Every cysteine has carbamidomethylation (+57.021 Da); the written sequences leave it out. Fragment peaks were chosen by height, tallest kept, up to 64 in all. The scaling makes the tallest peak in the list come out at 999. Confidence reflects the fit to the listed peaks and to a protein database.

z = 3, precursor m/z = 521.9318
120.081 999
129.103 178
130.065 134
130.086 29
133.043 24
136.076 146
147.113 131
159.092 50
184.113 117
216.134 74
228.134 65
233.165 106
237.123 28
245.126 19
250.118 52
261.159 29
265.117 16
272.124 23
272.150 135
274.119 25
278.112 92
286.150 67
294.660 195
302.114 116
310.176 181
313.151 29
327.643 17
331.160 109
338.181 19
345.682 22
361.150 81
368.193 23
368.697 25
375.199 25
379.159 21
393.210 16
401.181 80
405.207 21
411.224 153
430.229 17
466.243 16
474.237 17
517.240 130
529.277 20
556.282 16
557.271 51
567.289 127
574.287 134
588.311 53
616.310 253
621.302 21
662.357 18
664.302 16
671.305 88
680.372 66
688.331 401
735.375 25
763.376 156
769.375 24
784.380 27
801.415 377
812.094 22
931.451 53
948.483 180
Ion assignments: 147.11 is y(1) | 310.18 is y(2) | 411.22 is y(3) | 574.29 is y(4) | 688.33 is y(5) | 801.42 is y(6) | 948.48 is y(7) | 216.13 is b(2) | 331.16 is b(3) | 517.24 is b(4) | 616.31 is b(5) | 763.38 is b(6) | 129.10 is y(1)-H2O | 130.09 is y(1)-NH3 | 393.21 is y(3)-H2O | 556.28 is y(4)-H2O | 671.31 is y(5)-NH3 | 784.38 is y(6)-NH3 | 931.45 is y(7)-NH3 | 313.15 is b(3)-H2O | 250.12 is b(4)-H2O++ | 588.31 is a(5) | 228.13 is internal LN | 233.17 is internal FL-CO | 237.12 is internal YT-CO | 261.16 is internal FL | 265.12 is internal YT | 274.12 is internal DW-CO | 278.11 is internal NY | 302.11 is internal DW | 361.15 is internal NYT-H2O | 379.16 is internal NYT | 401.18 is internal DWV | 529.28 is internal KDWV | 120.08 is immonium F | 136.08 is immonium Y | 159.09 is immonium W
What it could be:
* SKDWVFLNYTYK	0.99
Error: -2.1 ppm; Bond coverage: 10 of 11; Species: Homo sapiens; Observed mass: 1562.774 Da

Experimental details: The biological material was derived from Homo sapiens. Experimental condition: strain: HEK293; material: cells; extract: anti-FLAG immunoprecipitate. The protein sample was treated with trypsin for digestion. The technique used to fragment the peptides was HCD.